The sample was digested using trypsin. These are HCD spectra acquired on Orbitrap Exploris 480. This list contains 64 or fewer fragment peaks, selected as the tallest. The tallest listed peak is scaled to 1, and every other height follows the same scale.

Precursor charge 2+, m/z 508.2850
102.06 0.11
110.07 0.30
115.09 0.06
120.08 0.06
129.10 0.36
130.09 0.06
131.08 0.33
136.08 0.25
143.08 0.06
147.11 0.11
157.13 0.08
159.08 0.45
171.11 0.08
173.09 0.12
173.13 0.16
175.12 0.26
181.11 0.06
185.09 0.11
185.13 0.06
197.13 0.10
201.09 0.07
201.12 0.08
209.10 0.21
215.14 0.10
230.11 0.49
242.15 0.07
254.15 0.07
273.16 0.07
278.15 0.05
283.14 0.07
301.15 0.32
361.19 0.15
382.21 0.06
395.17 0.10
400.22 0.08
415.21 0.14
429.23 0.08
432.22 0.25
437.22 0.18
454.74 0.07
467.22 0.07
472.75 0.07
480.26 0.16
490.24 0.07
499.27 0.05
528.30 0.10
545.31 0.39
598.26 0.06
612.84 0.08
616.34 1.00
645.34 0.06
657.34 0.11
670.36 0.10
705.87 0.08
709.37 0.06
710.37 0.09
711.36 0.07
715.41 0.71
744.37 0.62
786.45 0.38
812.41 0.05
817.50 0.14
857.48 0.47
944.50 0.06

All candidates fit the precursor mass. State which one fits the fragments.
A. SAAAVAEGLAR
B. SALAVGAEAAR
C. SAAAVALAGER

Best fit: C
Matched fragment ions of the b and y series: 11 for A, 3 for B and 13 for C.

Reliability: 99%
Matched peaks:
- y6, 616.34
- y7, 715.41
- b3, 230.11
- y9, 857.48
- b2, 159.08
- y5, 545.31
- y8, 786.45
- a2, 131.08
- b4, 301.15
- y1, 175.12
- y4, 432.22
- y3, 361.19
- Imm-E, 102.06
- int(AL-28), 157.13
- b5, 400.22
- int(AV), 171.11
- b4-18, 283.14
- int(AAV), 242.15
- y5^2, 273.16
- int(AL), 185.13
- b5-18, 382.21
- int(AA-28), 115.09
- int(AA), 143.08